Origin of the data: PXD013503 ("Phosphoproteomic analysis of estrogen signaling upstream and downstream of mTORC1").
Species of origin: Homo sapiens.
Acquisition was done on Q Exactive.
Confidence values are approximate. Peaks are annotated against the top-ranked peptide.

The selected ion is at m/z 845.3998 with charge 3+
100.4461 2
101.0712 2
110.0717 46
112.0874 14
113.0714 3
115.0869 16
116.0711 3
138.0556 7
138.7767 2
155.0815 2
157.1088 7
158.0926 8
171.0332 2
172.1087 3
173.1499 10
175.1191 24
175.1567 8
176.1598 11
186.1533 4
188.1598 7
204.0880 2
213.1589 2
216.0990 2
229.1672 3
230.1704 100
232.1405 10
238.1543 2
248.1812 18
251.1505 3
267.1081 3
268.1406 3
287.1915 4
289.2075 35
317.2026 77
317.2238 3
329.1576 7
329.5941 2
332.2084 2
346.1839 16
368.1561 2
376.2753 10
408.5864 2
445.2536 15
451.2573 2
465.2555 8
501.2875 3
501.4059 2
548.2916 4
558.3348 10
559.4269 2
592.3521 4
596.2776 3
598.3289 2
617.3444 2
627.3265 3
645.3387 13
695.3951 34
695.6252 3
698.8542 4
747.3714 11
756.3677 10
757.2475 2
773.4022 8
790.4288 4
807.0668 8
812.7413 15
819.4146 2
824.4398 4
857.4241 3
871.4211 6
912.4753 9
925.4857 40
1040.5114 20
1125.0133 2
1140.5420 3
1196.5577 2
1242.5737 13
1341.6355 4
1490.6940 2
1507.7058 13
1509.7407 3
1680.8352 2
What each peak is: 101.0712 -> immonium Q, 110.0717 -> immonium H, 112.0874 -> immonium R-NH3, 157.1088 -> y1-H2O, 158.0926 -> y1-NH3, 175.1191 -> y1, 213.1589 -> internal LV, 216.0990 -> internal SQ, 230.1704 -> cleaved tag, 232.1405 -> y2, 251.1505 -> internal HL, 267.1081 -> internal EH, 289.2075 -> a1, 317.2026 -> b1, 329.1576 -> y3-NH3, 346.1839 -> y3, 368.1561 -> internal TEH, 445.2536 -> y4, 465.2555 -> b7++, 501.2875 -> b3, 548.2916 -> b9-H3PO4++, 558.3348 -> y5, 617.3444 -> a5, 627.3265 -> b5-H2O, 645.3387 -> b5, 695.3951 -> y6, 698.8542 -> b12-H3PO4++, 756.3677 -> b6-NH3, 773.4022 -> b6, 812.7413 -> precursor-H3PO4+++, 824.4398 -> y7, 871.4211 -> b15-H3PO4++, 912.4753 -> b7-NH3, 925.4857 -> y8, 1040.5114 -> y9, 1242.5737 -> y11, 1341.6355 -> y12, 1507.7058 -> y14-H3PO4
Best hit: [+229.1629]-SPSGSQRPS[+79.9663]VSDDTEHLVNGR
Posterior probability: 99%
Modified residues: a TMT 6/10/11-plex tag on the N-terminus and phosphorylation on S9; Elemental formula: C97[13C]4H166N32[15N]O41P; Error: +0.6 ppm; Matched intensity: 75%; Bonds covered: 16 of 20; Neutral mass: 2533.178 Da; Order taken from the database: P2-S3, G4-S5, P8-S9, S11-D12